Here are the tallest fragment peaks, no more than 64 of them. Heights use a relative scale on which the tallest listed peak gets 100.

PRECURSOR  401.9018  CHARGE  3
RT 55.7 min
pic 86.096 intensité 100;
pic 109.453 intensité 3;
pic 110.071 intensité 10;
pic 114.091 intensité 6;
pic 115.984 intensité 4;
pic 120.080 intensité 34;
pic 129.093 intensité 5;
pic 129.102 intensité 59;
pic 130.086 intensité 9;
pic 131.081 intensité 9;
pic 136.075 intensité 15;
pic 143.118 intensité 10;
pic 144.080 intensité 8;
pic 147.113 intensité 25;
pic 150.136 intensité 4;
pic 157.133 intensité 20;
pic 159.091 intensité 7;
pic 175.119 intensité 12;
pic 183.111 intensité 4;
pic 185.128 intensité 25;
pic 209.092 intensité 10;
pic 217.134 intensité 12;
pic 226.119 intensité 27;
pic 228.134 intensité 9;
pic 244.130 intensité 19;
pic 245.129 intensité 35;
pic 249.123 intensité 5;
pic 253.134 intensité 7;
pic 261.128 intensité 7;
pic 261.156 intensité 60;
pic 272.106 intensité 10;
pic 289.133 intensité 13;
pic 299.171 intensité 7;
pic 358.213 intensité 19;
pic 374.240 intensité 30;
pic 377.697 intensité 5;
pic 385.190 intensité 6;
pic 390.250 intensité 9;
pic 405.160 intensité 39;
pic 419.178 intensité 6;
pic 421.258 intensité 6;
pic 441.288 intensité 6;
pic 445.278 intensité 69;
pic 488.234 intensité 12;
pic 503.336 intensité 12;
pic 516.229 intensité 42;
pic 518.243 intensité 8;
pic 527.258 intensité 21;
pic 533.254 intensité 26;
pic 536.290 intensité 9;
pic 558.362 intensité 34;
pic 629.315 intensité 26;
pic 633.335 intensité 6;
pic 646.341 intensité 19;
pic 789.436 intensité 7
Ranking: {"KC(+57.02)PFIIALNK": "99%"}
Modified residues: carbamidomethylation on C2; Molecular formula: C56H94N14O13S; Calculated monoisotopic mass: 1202.6846 Da; Precursor error: -0.8 ppm; Explained intensity: 75%; Cleavages seen: 7 of 9; Source protein: Eukaryotic translation initiation factor 5B (TGME49_214270, S8GDQ5); Residues the ladder does not order: K1-C2, P3-F4
Fragment assignments:
86.096	immonium L/I
120.080	immonium F
129.102	y1-H2O
130.086	y1-NH3
131.081	y2++
147.113	y1
157.133	internal IA-CO
185.128	internal IA
217.134	internal PF-CO
228.134	internal LN
244.130	y2-NH3
245.129	internal PF
261.156	y2
272.106	b2-NH3
289.133	b2
299.171	internal ALN
358.213	internal PFI
374.240	y3
405.160	internal C(+57.02)PF
445.278	y4
516.229	b4-NH3
518.243	internal C(+57.02)PFI
533.254	b4
558.362	y5
629.315	b5-NH3
646.341	b5

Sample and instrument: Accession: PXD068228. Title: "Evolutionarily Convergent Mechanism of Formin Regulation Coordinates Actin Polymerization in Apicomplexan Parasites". Species of origin: Toxoplasma gondii ME49. Digestion of the proteins employed trypsin. The spectra were recorded on Orbitrap Eclipse.